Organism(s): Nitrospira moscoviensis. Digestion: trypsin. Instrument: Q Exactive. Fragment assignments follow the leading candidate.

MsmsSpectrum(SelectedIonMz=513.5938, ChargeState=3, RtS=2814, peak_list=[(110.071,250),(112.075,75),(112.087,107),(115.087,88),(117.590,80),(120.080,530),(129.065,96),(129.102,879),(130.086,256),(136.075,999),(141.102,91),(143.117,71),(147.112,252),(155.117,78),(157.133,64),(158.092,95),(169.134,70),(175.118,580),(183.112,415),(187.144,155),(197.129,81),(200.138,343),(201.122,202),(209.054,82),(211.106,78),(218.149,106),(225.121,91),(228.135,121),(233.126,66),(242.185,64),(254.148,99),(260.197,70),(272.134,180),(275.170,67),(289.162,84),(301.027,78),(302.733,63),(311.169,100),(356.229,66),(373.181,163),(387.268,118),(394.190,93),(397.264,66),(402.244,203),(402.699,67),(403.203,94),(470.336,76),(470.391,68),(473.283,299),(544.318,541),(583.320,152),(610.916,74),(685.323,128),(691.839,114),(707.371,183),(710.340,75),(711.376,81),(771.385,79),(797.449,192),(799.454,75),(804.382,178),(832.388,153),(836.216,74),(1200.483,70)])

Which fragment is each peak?
175.12 y1 +R, 289.16 y2 +N, 402.24 y3 +I, 473.28 y4 +A, 544.32 y5 +A, 707.37 y6 +Y, 691.84 y11^2, 685.32 b6, 832.39 b7 +F, 158.09 y1-17, 272.13 y2-17, 129.10 a2, 200.14 internal-IN-28, 228.14 internal-IN, 112.09 imm. R-17, 120.08 imm. F, 136.08 imm. Y

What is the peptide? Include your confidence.
GVDREQFYAAINR
Assignment confidence: 0.99

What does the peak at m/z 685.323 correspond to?
Ion: b6. m/z: 685.323. Corresponds to the first 6 residues (GVDREQ), charge 1+.

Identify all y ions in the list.
y1, y2, y3, y4, y5, y6 and y11.

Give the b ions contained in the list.
b6 and b7.

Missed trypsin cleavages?
1, namely after R4.